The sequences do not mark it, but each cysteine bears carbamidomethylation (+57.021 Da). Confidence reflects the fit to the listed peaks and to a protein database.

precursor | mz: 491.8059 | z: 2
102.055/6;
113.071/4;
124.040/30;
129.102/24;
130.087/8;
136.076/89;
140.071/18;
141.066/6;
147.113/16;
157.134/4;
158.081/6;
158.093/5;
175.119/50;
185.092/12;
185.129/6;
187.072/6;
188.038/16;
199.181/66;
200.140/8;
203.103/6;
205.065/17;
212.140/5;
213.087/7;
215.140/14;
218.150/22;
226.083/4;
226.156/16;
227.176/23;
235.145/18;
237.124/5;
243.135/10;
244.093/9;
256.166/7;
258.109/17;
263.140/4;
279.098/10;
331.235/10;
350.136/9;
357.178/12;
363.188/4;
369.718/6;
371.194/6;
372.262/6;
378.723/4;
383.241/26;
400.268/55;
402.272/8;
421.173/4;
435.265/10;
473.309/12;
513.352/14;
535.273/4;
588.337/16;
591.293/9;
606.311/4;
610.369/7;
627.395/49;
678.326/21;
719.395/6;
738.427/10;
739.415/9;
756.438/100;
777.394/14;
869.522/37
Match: ILENIPKR
Confidence: high, 99%
Formula: C44H79N13O12 | Mass error: +0.1 ppm | Matched intensity: 52% | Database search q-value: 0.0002 | Protein match: Polysaccharide chain length determinant N-terminal domain-containing protein (HMPREF0397_1961, D5RFH6) | Residues: 135-142 | Taxon: Fusobacterium nucleatum | Order not fixed by the main ion series: P6-K7
Peak assignments:
102.055/6 <imm(E)>;
113.071/4 <?>;
124.040/30 <?>;
129.102/24 <?>;
130.087/8 <?>;
136.076/89 <?>;
140.071/18 <?>;
141.066/6 <?>;
147.113/16 <?>;
157.134/4 <?>;
158.081/6 <?>;
158.093/5 <y(1)-NH3>;
175.119/50 <y(1)>;
185.092/12 <?>;
185.129/6 <?>;
187.072/6 <?>;
188.038/16 <?>;
199.181/66 <a(2)>;
200.140/8 <?>;
203.103/6 <?>;
205.065/17 <?>;
212.140/5 <?>;
213.087/7 <?>;
215.140/14 <int(LE-CO)>;
218.150/22 <?>;
226.083/4 <int(EN-H2O)>;
226.156/16 <int(PK)>;
227.176/23 <b(2)>;
235.145/18 <?>;
237.124/5 <?>;
243.135/10 <int(LE)>;
244.093/9 <int(EN)>;
256.166/7 <?>;
258.109/17 <?>;
263.140/4 <?>;
279.098/10 <?>;
331.235/10 <?>;
350.136/9 <?>;
357.178/12 <int(LEN)>;
363.188/4 <?>;
369.718/6 <y(6)-H2O²⁺>;
371.194/6 <?>;
372.262/6 <?>;
378.723/4 <y(6)²⁺>;
383.241/26 <y(3)-NH3>;
400.268/55 <y(3)>;
402.272/8 <?>;
421.173/4 <?>;
435.265/10 <y(7)²⁺>;
473.309/12 <?>;
513.352/14 <y(4)>;
535.273/4 <?>;
588.337/16 <?>;
591.293/9 <?>;
606.311/4 <?>;
610.369/7 <y(5)-NH3>;
627.395/49 <y(5)>;
678.326/21 <?>;
719.395/6 <?>;
738.427/10 <y(6)-H2O>;
739.415/9 <y(6)-NH3>;
756.438/100 <y(6)>;
777.394/14 <?>;
869.522/37 <y(7)>
Likely interfering peptide: ETYDAALAK, 2+, precursor 491.25. Ions: y(1) 147.113, y(2) 218.150, y(3) 331.235, y(4) 402.272, y(5) 473.309, y(6) 588.337

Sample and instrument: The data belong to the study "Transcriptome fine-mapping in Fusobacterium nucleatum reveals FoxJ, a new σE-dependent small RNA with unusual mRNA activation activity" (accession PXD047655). Species of origin: Fusobacterium nucleatum subsp. nucleatum ATCC 23726. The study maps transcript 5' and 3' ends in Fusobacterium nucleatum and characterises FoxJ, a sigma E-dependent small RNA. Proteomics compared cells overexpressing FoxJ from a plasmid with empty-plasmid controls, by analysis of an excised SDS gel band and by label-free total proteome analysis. Experimental condition: strain: ATCC 23726; material: cells; genome: NZ_CP028109.1. Proteolysis was carried out with trypsin. These are HCD spectra acquired on Orbitrap Fusion.